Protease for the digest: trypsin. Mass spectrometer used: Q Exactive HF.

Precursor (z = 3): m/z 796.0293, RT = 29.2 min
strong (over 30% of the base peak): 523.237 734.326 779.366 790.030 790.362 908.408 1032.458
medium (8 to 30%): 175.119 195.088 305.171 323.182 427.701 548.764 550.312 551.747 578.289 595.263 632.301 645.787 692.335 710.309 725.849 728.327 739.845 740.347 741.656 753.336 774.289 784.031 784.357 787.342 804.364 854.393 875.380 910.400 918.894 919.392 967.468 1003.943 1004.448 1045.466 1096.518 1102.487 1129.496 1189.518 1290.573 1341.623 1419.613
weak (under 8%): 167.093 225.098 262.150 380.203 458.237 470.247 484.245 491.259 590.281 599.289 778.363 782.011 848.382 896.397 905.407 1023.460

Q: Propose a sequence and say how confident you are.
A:
1. KGHGGLSC(cam)GLETSGHESNSTQSR - 0.99

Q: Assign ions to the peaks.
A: 175.119 y1 +R; 262.150 y2 +S; 491.259 y4 +TQ; 578.289 y5 +S; 692.335 y6 +N; 779.366 y7 +S; 908.408 y8 +E; 1045.466 y9 +H; 523.237 y9^2; 1102.487 y10 +G; 551.747 y10^2; 1189.518 y11 +S; 595.263 y11^2; 1290.573 y12 +T; 645.787 y12^2; 1419.613 y13 +E; 710.309 y13^2; 875.380 y16^2 +C(cam)GL; 918.894 y17^2 +S; 1003.943 y19^2 +GL; 1032.458 y20^2 +G; 734.326 y21^3 +H; 1129.496 y22^2 +G; 753.336 y22^3; 323.182 b3 +KGH; 380.203 b4 +G; 550.312 b6 +GL; 854.393 b9 +SC(cam)G; 427.701 b9^2; 484.245 b10^2 +L; 1096.518 b11 +E; 548.764 b11^2; 599.289 b12^2 +T; 1341.623 b14 +SG; 739.845 b15^2 +H; 804.364 b16^2 +E; 1023.460 y20-H2O^2; 305.171 b3-H2O; 590.281 b12-H2O^2; 896.397 b18-NH3^2; 790.030 prec-H2O^3; 790.362 prec-NH3^3; 167.093 int. GH-CO; 195.088 int. GH; 740.347 b15^2+i; 919.392 y17^2+i; 1004.448 y19^2+i